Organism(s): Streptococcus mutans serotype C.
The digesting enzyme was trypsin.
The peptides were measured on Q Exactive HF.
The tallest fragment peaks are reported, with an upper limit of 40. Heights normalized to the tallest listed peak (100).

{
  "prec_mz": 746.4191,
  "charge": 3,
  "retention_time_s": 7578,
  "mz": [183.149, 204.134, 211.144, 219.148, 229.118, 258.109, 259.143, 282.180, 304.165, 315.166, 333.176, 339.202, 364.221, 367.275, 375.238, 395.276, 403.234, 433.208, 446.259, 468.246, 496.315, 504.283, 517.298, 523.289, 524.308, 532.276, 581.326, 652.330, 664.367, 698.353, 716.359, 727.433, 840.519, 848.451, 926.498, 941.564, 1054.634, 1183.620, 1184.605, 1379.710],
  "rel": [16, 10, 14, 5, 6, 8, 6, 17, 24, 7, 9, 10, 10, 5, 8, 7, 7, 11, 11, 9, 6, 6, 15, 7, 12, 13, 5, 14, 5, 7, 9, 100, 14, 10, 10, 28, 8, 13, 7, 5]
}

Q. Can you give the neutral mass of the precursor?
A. The m/z less the proton mass (1.00728), all multiplied by 3, is 2236.235 Da.

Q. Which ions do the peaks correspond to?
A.
m/z 204.134: y2
m/z 333.176: y3
m/z 446.259: y4
m/z 517.298: y5
m/z 727.433: y7
m/z 364.221: y7 2+
m/z 840.519: y8
m/z 941.564: y9
m/z 304.165: b3
m/z 403.234: b4
m/z 532.276: b5
m/z 716.359: b7
m/z 926.498: b9
m/z 315.166: y3-H2O
m/z 698.353: b7-H2O
m/z 1379.710: b13-H2O
m/z 375.238: a4
m/z 504.283: a5
m/z 183.149: internal PI-CO
m/z 211.144: internal PI
m/z 229.118: internal VE
m/z 258.109: internal QE
m/z 282.180: internal PLA
m/z 339.202: internal PIQ
m/z 433.208: internal GFVE
m/z 468.246: internal PIQE
m/z 523.289: internal PSPIQ
m/z 524.308: internal PLALE
m/z 581.326: internal PIQEL
m/z 652.330: internal PSPIQE

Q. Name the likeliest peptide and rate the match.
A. VGFVEPSPIQELTIPLALEGK
Match probability: 99%